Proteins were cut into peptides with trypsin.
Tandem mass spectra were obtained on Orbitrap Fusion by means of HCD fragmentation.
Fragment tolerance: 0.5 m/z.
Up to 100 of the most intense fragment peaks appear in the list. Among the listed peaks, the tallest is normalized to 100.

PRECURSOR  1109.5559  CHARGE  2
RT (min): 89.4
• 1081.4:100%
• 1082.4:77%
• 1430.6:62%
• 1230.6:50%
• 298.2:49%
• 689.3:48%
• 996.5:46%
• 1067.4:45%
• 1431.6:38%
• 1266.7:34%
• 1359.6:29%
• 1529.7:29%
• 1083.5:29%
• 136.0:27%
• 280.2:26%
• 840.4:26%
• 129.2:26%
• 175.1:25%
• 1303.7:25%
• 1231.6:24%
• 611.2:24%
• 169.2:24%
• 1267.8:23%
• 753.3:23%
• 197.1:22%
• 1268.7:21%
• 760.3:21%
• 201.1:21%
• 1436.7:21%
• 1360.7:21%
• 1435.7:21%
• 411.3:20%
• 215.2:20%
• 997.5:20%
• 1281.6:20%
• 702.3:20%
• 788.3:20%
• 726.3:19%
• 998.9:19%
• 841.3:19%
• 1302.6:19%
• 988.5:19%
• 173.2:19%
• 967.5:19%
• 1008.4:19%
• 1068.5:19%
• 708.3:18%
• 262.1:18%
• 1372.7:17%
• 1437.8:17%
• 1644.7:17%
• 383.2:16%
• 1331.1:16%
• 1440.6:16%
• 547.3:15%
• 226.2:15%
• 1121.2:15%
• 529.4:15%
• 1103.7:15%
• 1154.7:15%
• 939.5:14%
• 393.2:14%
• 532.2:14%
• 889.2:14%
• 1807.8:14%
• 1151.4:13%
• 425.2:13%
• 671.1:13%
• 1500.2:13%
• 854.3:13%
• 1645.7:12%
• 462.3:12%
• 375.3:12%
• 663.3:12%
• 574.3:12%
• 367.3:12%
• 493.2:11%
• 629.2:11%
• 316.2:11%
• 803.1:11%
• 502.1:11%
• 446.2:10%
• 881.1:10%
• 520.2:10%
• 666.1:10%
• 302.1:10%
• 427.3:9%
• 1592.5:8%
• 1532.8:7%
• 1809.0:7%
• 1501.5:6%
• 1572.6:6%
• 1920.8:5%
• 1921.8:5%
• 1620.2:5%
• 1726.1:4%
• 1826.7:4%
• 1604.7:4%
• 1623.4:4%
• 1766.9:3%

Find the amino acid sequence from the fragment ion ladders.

The precursor appears at m/z 1109.5559 with charge 2+; its neutral mass is 2217.097 Da.

From the C-terminus, the y series, with water plus one proton (19.018) as its origin:
y1 175.1: +156.1 = R
y2 262.1: +87.0 = S
y4 462.3: +200.2 = perhaps A + E, or C + P, or L/I + S, or T + V (order unknown)
y6 753.3: +291.0 = perhaps K/Q + Y (order unknown)
y7 840.4: +87.1 = S
y8 939.5: +99.1 = V
y9 996.5: +57.0 = G
y10 1067.4: +70.9 = A
y11 1230.6: +163.2 = Y
y12 1359.6: +129.0 = E
y13 1430.6: +71.0 = A
y14 1529.7: +99.1 = V
y15 1644.7: +115.0 = D
y16 1807.8: +163.1 = Y
y17 1920.8: +113.0 = L/I
MH+ - last y ion: 297.3 = an unassigned stretch

Start at 1.007 (a proton) and follow the b series from the N-terminus:
b2 197.1: +196.1 = perhaps P + V (order unknown)
b3 298.2: +101.1 = T
b4 411.3: +113.1 = L/I
b5 574.3: +163.0 = Y
b6 689.3: +115.0 = D
b7 788.3: +99.0 = V
b9 988.5: +200.2 = perhaps A + E, or C + P, or L/I + S, or T + V (order unknown)
b10 1151.4: +162.9 = Y

That gives [196.1 Da]TLYDVAEYAGVS[291.0 Da][200.2 Da]SR; these steps do not settle the rest. L = Leu or Ile.

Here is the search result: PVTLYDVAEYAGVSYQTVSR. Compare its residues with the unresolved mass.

Gap 196.1 -> PV (196.121)
Gap 291.0 -> YQ (291.122)
Gap 200.2 -> TV (200.116)
Peptide mass: 2217.095 Da (calculated).

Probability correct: 99%
Peak labels:
136.0 Imm-Y
169.2 a2
175.1 y1
197.1 b2
262.1 y2
280.2 b3-H2O
298.2 b3
383.2 a4
393.2 b4-H2O
411.3 b4
462.3 y4
574.3 b5
689.3 b6
753.3 y6
760.3 a7
788.3 b7
840.4 y7
939.5 y8
988.5 b9
996.5 y9
997.5 y9 M+1
1067.4 y10
1068.5 y10 M+1
1151.4 b10
1230.6 y11
1231.6 y11 M+1
1359.6 y12
1430.6 y13
1431.6 y13 M+1
1529.7 y14
1644.7 y15
1645.7 y15 M+1
1807.8 y16
1920.8 y17
1921.8 y17 M+1